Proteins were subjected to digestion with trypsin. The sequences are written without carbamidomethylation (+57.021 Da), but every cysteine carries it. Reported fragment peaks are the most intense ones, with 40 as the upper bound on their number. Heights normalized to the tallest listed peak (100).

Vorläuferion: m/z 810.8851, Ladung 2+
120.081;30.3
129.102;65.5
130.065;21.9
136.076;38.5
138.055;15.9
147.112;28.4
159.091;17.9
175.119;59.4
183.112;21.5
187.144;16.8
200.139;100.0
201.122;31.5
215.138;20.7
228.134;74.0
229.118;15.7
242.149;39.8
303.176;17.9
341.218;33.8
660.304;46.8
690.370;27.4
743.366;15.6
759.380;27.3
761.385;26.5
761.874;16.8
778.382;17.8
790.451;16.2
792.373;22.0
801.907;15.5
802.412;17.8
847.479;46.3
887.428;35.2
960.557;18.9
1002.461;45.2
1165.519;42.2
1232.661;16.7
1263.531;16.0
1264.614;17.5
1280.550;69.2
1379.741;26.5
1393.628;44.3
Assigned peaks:
y1: 175.119
y2: 303.176
y5: 660.304
y6: 759.380
y7: 887.428
y8: 1002.461
y9: 1165.519
y10: 1280.550
y11: 1393.628
b2: 228.134
b3: 341.218
y10-NH3: 1263.531
a2: 200.139
int. LD-CO: 201.122
int. LD: 229.118
immonium Y: 136.076
Call: NLLDYDQVNNEQR (99%)
PTMs: none; Chemical formula: C67H105N21O26; Mass error: +1.0 ppm; Explained intensity: 55%; Backbone bonds with an ion: 9 of 12; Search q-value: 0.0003; Residues the ladder does not order: N1-L2, N9-E11